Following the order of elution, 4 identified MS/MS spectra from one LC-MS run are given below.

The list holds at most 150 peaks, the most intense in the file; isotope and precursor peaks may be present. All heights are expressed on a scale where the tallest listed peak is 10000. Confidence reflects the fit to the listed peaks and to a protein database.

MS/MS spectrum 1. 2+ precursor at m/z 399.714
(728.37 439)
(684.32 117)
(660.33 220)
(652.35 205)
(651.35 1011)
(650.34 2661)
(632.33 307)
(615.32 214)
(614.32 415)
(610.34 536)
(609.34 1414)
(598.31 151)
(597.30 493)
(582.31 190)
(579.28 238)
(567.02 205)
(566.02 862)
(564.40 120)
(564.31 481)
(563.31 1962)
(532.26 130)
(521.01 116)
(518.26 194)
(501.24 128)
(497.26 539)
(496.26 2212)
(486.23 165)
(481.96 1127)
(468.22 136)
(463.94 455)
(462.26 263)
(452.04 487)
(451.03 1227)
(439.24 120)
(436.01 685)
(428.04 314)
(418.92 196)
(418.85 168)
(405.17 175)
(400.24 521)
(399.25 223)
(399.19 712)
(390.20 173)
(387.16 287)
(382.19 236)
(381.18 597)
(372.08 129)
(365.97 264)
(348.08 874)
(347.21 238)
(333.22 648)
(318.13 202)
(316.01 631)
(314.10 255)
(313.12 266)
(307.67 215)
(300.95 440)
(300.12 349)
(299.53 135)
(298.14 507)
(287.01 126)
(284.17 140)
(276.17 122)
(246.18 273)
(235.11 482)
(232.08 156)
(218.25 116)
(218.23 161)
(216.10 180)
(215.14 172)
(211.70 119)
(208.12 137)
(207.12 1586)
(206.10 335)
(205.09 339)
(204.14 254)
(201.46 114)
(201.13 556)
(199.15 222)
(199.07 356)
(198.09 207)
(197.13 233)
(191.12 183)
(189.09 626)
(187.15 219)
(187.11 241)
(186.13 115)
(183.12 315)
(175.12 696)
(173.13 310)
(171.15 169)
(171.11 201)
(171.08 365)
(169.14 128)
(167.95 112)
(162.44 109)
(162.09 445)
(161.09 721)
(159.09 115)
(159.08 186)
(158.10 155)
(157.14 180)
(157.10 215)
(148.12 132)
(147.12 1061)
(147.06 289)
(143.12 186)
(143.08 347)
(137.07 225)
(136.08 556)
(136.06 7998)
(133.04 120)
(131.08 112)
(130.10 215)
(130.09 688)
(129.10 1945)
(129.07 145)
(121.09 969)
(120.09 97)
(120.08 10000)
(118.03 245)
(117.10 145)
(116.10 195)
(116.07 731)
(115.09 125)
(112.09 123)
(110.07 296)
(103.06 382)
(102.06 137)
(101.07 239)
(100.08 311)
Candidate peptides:
1. FSTESVK picked at isotope +1 95%
Ions assigned:
120.08	F immonium
650.34	y(6)
563.31	y(5)
129.10	y(1)-H2O
207.12	a(2)
147.12	y(1)
651.35	y(6)+i
121.09	F immonium+i
130.09	y(1)-NH3
333.22	y(3)
235.11	b(2)
564.31	y(5)+i
300.12	int(STE-H2O)
632.33	y(6)-H2O
246.18	y(2)
462.26	y(4)
652.35	y(6)+2i
318.13	int(STE)
405.17	int(STES)
390.20	p-H2O²⁺
102.06	E immonium
208.12	a(2)+i
148.12	y(1)+i

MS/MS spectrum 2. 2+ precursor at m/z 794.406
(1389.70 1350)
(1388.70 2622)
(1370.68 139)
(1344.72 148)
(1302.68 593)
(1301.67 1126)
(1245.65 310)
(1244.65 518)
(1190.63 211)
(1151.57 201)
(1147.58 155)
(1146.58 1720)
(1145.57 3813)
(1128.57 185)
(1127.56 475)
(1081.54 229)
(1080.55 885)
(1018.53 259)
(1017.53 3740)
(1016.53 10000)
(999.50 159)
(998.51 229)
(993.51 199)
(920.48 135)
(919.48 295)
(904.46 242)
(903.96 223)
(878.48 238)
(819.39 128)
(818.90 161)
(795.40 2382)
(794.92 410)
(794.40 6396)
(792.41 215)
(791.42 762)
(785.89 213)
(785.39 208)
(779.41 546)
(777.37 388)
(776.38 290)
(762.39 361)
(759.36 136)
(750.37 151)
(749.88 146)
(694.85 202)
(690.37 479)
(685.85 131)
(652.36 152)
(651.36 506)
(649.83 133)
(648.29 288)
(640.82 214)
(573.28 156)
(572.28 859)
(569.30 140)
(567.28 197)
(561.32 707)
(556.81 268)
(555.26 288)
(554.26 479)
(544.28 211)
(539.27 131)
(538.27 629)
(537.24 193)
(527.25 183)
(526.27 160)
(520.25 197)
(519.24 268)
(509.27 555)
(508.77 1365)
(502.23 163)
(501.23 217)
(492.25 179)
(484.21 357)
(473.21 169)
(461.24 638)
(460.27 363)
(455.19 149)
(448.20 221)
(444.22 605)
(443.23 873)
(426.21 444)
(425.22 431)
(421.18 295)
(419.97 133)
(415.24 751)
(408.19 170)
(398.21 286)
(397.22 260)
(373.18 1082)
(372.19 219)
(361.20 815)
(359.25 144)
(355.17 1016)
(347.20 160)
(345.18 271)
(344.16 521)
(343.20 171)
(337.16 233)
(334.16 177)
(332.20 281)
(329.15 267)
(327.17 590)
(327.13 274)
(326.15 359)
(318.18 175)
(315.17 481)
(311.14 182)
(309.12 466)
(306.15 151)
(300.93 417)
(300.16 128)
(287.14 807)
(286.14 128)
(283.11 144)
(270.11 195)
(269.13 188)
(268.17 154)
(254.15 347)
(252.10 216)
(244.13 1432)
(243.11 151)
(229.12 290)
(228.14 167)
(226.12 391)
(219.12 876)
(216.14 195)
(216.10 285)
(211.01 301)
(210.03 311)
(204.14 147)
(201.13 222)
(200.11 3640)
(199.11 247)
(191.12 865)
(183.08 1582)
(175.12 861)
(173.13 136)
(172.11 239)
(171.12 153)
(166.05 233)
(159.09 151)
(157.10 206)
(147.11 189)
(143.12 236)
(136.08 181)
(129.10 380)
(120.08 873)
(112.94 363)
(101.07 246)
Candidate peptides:
1. AQSGVEPQTETVWR 99%
Ions assigned:
1016.53	y(8)
1145.57	y(9)
1017.53	y(8)+i
200.11	b(2)
1388.70	y(12)
1146.58	y(9)+i
183.08	b(2)-NH3
244.13	int(SGV)
508.77	y(8)²⁺
1389.70	y(12)+i
1301.67	y(11)
373.18	int(SGVE)
355.17	int(EPQ)
443.23	b(5)
175.12	y(1)
572.28	b(6)
361.20	y(2)
287.14	b(3)
791.42	y(6)
415.24	a(5)
561.32	y(4)
1302.68	y(11)+i
327.17	int(PQT)
509.27	y(8)²⁺+i
344.16	b(4)
1244.65	y(10)
554.26	b(6)-H2O
690.37	y(5)
1127.56	y(9)-H2O
426.21	b(5)-NH3
425.22	b(5)-H2O
226.12	int(PQ)
129.10	int(GV-CO)
460.27	y(3)
326.15	b(4)-H2O
1245.65	y(10)+i
919.48	y(7)
229.12	int(VE)
216.10	int(QS)
327.13	b(4)-NH3
1018.53	y(8)+2i
101.07	Q immonium
172.11	a(2)
337.16	int(EPQ-H2O)
201.13	int(TV)
372.19	int(QSGV)
785.89	p-H2O²⁺+i
544.28	a(6)
785.39	p-H2O²⁺
157.10	int(GV)
694.85	y(12)²⁺
270.11	b(3)-NH3
269.13	b(3)-H2O
1128.57	y(9)-H2O+i
573.28	b(6)+i
1147.58	y(9)+2i
750.37	y(13)-NH3²⁺
159.09	W immonium
749.88	y(13)-H2O²⁺
1370.68	y(12)-H2O
173.13	int(TV-CO)
685.85	y(12)-H2O²⁺
286.14	int(GVE)

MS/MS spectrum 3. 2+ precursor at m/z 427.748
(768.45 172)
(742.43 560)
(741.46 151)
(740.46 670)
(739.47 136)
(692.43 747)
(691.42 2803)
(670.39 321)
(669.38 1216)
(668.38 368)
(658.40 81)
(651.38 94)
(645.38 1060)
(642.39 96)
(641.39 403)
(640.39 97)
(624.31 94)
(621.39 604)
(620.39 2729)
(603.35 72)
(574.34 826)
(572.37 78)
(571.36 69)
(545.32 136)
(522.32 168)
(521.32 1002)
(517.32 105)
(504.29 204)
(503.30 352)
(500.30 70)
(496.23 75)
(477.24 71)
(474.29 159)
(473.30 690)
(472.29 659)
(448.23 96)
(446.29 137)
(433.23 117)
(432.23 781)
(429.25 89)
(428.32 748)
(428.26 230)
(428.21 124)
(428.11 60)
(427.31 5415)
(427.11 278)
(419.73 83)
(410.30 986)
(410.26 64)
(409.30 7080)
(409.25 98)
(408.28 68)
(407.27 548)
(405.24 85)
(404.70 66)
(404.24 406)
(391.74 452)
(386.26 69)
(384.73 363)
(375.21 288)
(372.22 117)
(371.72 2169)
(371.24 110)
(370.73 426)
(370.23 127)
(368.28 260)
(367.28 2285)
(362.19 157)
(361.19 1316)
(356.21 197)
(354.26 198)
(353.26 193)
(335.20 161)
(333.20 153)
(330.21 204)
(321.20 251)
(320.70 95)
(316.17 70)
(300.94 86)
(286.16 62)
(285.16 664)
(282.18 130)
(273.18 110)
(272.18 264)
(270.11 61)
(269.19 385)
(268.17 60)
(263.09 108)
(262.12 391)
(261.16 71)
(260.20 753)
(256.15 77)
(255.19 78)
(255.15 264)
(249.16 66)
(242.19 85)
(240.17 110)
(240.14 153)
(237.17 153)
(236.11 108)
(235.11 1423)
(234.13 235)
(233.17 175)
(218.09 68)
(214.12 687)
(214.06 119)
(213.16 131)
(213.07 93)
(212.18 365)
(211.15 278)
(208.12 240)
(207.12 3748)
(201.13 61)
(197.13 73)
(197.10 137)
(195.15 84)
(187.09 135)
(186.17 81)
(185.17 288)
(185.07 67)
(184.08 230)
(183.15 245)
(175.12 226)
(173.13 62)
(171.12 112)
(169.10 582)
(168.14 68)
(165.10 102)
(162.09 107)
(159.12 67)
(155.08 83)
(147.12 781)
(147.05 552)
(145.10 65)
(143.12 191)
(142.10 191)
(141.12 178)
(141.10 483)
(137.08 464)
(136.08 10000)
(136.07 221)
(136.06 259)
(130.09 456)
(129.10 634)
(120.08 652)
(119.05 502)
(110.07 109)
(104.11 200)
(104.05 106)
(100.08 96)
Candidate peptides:
1. YAVNFIK 99%
Ions assigned:
136.08	Y immonium
207.12	a(2)
691.42	y(6)
620.39	y(5)
235.11	b(2)
361.19	int(VNF)
521.32	y(4)
147.12	y(1)
432.23	int(AVNF)
260.20	y(2)
692.43	y(6)+i
214.12	int(VN)
285.16	int(AVN)
120.08	F immonium
129.10	y(1)-H2O
621.39	y(5)+i
407.27	y(3)
137.08	Y immonium+i
130.09	y(1)-NH3
262.12	int(NF)
503.30	y(4)-H2O
375.21	int(NFI)
208.12	a(2)+i
234.13	int(NF-CO)
504.29	y(4)-NH3
143.12	int(AV-CO)
522.32	y(4)+i
362.19	int(VNF)+i
433.23	int(AVNF)+i
171.12	int(AV)
236.11	b(2)+i
448.23	b(4)
242.19	y(2)-H2O
603.35	y(5)-NH3
261.16	y(4)²⁺
316.17	b(3)-H2O
408.28	y(3)+i
286.16	int(AVN)+i

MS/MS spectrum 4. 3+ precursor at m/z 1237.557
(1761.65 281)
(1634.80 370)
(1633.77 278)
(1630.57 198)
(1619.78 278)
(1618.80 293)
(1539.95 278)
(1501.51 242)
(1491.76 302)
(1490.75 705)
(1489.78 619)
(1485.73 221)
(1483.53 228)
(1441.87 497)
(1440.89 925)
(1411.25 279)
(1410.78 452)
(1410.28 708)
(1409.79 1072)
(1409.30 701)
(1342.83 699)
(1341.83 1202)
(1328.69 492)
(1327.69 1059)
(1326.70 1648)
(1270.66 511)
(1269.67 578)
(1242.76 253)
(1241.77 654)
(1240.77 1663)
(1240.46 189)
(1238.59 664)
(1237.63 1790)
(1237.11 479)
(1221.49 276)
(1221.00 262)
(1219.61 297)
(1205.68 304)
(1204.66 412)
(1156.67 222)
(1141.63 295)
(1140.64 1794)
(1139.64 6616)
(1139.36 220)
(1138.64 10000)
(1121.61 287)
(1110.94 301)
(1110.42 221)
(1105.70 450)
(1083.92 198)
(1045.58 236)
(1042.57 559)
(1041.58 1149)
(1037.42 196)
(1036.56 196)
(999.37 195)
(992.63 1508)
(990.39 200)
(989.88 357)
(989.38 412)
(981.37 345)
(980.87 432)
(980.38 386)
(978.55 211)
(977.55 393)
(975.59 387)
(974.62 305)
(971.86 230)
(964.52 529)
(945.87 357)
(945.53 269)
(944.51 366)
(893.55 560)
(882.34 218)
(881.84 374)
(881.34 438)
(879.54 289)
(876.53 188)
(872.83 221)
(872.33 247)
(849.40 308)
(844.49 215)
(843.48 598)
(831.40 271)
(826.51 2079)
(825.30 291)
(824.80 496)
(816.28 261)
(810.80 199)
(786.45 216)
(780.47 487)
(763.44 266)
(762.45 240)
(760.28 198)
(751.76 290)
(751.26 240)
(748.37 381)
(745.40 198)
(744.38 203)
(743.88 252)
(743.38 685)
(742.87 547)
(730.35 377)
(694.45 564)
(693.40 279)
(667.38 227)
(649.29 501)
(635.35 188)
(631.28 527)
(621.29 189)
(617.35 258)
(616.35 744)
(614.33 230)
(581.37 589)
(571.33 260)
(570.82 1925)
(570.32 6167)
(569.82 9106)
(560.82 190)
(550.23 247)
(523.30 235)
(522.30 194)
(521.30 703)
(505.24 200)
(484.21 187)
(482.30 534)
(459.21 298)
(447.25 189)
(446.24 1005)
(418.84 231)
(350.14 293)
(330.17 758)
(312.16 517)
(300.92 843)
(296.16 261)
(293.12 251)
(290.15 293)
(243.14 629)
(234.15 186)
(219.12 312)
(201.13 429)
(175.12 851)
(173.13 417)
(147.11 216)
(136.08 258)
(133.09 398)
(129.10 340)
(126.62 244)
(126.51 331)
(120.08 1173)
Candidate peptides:
1. EEGNDEAHEMDEDFLESLEYGMPPTGGLGIGVDR picked at isotope +2 99%
Ions assigned:
1138.64	y(12)
569.82	y(12)²⁺
1139.64	y(12)+i
570.32	y(12)²⁺+i
570.82	y(12)²⁺+2i
1140.64	y(12)+2i
1326.70	y(14)
120.08	F immonium
1041.58	y(11)
446.24	y(4)
175.12	y(1)
330.17	int(LES)
616.35	y(6)
521.30	y(11)²⁺
243.14	int(LE)
1489.78	y(15)
843.48	y(9)
1269.67	y(13)
312.16	int(LES-H2O)
1270.66	y(13)+i
824.80	b(14)²⁺
881.34	b(15)²⁺
201.13	int(SL)
173.13	int(SL-CO)
989.38	b(17)²⁺
980.38	b(17)-H2O²⁺
881.84	b(15)²⁺+i
989.88	b(17)²⁺+i
459.21	int(ESLE)
290.15	y(2)
350.14	int(EYG)
1618.80	y(16)
825.30	b(14)²⁺+i
751.76	b(13)²⁺+i
1121.61	y(12)-NH3
1761.65	b(15)
816.28	b(14)-NH3²⁺
296.16	int(PPT)
571.33	y(12)²⁺+3i
136.08	Y immonium
617.35	y(6)+i
293.12	int(EY)
872.33	b(15)-H2O²⁺
1501.51	b(13)
751.26	b(13)²⁺
523.30	int(PPTGGL)
1483.53	b(13)-H2O
1110.42	b(19)²⁺
872.83	b(15)-H2O²⁺+i
882.34	b(15)²⁺+2i
786.45	y(8)
844.49	y(9)+i
505.24	int(EDFL)
990.39	b(17)²⁺+2i
1630.57	b(14)-H2O
745.40	y(15)²⁺
1037.42	b(18)-NH3²⁺
560.82	y(12)-H2O²⁺
447.25	y(4)+i
635.35	y(13)²⁺

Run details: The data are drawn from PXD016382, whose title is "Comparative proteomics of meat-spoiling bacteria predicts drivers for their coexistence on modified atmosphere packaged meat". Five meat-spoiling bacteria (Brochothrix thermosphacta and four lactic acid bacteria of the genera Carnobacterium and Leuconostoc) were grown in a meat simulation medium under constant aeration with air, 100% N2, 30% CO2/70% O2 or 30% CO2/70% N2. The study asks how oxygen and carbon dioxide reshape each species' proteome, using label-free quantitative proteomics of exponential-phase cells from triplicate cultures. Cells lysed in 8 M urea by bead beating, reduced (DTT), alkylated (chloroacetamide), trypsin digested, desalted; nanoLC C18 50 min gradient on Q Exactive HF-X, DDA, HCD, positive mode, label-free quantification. Experimental condition: material: bacterial cells; medium: meat simulation medium; time: exponential growth phase. The peptides come from proteins digested with trypsin. Tandem mass spectra were obtained on Q Exactive HF-X by means of HCD fragmentation.